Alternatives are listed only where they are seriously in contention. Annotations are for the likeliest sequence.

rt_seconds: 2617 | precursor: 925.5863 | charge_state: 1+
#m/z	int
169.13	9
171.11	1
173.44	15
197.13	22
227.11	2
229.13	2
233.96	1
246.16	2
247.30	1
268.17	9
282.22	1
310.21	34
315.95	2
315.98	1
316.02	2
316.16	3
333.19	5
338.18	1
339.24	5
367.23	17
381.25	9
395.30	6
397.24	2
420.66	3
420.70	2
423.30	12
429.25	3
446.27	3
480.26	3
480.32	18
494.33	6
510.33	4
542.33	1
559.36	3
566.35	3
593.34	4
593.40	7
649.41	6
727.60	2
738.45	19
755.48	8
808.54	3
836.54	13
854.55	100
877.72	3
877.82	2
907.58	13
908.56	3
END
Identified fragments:
246.16,y2
333.19,y3
446.27,y4
559.36,y5
755.48,y7
854.55,y8
171.11,b2
268.17,b3
367.23,b4
480.32,b5
593.40,b6
836.54,b8
429.25,y4-NH3
542.33,y5-NH3
738.45,y7-NH3
339.24,a4
808.54,a8
907.58,p-H2O
908.56,p-NH3
169.13,internal VP-CO
197.13,internal VP
310.21,internal PVI
423.30,internal PVII
510.33,internal PVIIS
ID: AVPVIISRA, confident, 99%
Modified residues: none | Elemental formula: C42H76N12O11 | Mass error: +3.6 ppm | Matched intensity: 79% | Bond coverage: 8 of 8 | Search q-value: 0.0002 | Source protein: Dr1-associated corepressor (DRAP1, Q14919) | Protein positions: 33-41 | Neutral mass: 924.579 Da | Order taken from the database: none

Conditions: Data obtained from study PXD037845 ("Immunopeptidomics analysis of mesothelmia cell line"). The biological material was derived from Homo sapiens. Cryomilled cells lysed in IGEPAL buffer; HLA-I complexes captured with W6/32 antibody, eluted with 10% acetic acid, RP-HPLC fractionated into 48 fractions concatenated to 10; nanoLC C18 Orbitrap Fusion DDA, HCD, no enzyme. Digestion protocol: none (no protease). Measurements were performed with Orbitrap Fusion as the instrument.